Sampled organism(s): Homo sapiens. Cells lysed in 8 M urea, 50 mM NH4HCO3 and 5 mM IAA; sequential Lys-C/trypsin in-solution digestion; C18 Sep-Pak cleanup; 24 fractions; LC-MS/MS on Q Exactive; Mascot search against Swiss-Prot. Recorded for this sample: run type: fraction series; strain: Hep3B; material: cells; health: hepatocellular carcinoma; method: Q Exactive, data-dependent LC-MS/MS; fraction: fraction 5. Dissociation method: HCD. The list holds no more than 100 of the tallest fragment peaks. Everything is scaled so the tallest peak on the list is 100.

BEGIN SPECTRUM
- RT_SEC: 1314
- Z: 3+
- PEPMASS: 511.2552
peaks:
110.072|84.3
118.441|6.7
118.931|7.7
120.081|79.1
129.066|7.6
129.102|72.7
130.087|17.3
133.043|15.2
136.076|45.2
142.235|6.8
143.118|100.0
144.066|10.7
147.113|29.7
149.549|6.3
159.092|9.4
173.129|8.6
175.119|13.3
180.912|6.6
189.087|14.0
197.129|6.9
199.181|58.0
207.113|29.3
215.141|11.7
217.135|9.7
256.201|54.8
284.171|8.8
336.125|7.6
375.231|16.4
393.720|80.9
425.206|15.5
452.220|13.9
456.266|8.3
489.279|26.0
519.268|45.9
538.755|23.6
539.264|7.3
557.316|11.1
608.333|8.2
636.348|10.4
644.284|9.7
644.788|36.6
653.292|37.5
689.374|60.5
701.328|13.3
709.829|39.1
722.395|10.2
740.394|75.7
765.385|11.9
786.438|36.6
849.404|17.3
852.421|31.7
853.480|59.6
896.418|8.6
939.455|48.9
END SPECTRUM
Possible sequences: {"LLDNHSSEFNVTR": 0.99}
Modified residues: none; Molecular formula: C65H102N20O23; Calculated monoisotopic mass: 1530.7427 Da; Precursor error: +0.7 ppm; Explained intensity: 37%; Bond coverage: 10 of 12; Protein: Lon protease homolog, mitochondrial (LONP1, P36776); Position in protein: 447-459; Organism: Homo sapiens; Precursor neutral mass: 1530.744 Da
Assigned peaks:
110.072 → imm H
120.081 → imm F
175.119 → y1
199.181 → a2
375.231 → y3
489.279 → y4
538.755 → y9 2+
636.348 → y5
644.284 → y11-H2O 2+
644.788 → y11-NH3 2+
653.292 → y11 2+
701.328 → y12-NH3 2+
709.829 → y12 2+
765.385 → y6
852.421 → y7
896.418 → b8
939.455 → y8